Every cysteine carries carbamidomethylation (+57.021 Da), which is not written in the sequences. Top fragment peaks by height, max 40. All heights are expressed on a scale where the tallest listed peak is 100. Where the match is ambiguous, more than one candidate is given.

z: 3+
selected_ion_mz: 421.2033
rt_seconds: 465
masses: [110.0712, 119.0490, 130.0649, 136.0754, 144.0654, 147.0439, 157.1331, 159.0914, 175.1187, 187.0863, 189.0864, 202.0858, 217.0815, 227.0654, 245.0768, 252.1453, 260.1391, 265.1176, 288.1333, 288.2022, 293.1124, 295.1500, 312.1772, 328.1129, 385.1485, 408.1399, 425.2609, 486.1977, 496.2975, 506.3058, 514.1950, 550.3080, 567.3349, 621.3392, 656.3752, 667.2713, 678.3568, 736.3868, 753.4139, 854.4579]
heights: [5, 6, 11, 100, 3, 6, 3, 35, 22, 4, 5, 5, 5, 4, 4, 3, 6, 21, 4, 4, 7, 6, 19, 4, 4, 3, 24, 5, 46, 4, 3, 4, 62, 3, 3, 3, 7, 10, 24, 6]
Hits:
1. YEDTWAALHR [0.99]
Modifications: none
Monoisotopic mass: 1260.5887 Da
Matched intensity: 84%
Cleavages seen: 8 of 9
Order taken from the database: Y1-E2
Peak annotations: 110.07 = immonium H, 136.08 = immonium Y, 159.09 = immonium W, 175.12 = y_1+, 189.09 = internal DT-CO, 217.08 = internal DT, 227.07 = internal ED-H2O, 245.08 = internal ED, 260.14 = internal TW-CO, 265.12 = a_2+, 288.13 = internal TW, 293.11 = b_2+, 295.15 = y_2-NH3+, 312.18 = y_2+, 408.14 = b_3+, 425.26 = y_3+, 496.30 = y_4+, 550.31 = y_5-NH3+, 567.33 = y_5+, 736.39 = y_6-NH3+, 753.41 = y_6+, 854.46 = y_7+

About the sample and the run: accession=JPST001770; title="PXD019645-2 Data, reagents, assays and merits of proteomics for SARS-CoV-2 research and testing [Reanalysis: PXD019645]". The peptides come from proteins digested with trypsin. The mass spectrometer was Orbitrap Fusion Lumos.